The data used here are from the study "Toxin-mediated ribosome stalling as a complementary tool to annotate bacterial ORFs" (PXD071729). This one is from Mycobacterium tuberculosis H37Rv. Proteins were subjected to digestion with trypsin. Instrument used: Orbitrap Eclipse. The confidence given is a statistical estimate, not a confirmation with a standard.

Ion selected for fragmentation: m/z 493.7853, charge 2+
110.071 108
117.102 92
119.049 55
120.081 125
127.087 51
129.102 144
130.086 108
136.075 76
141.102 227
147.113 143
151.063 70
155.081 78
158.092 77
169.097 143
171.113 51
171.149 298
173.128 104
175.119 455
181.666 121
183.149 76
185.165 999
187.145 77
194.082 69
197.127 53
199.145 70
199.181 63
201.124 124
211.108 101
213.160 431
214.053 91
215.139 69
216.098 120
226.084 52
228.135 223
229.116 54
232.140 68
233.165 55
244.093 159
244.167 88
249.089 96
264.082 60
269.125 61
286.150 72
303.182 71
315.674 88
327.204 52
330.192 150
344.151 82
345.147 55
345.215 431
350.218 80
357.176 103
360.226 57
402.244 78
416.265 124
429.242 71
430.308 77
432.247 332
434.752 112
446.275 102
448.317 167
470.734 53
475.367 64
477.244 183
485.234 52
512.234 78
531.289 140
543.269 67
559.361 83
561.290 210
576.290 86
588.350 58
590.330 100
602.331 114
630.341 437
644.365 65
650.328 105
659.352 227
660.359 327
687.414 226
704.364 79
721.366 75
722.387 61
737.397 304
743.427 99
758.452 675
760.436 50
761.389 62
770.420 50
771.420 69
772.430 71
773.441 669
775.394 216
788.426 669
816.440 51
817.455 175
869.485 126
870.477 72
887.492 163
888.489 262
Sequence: VVGSLDLQR
Reliability: confident, 99%
Lower-ranked matches: nothing close
Theoretical neutral mass: 985.5556 Da
Explained intensity: 17%
Source protein: Uncharacterized protein Rv2850c (Rv2850c, P9WPR3)
Taxon: Mycobacterium tuberculosis
Precursor neutral mass: 985.556 Da
Order not fixed by the main ion series: G3-S4
What each peak is:
158.092: y1-NH3
171.149: a2
175.119: y1
199.145: b2
286.150: y2-NH3
303.182: y2
416.265: y3
531.289: y4
644.365: y5
770.420: y7-H2O
788.426: y7
869.485: y8-H2O
870.477: y8-NH3
887.492: y8
Probably mixed in: LVIVESPTK/2 at m/z 493.30, with y1 147.113, b2 213.160, y3 345.215, y4 432.247, y5 561.290, y6 660.359, y7 773.441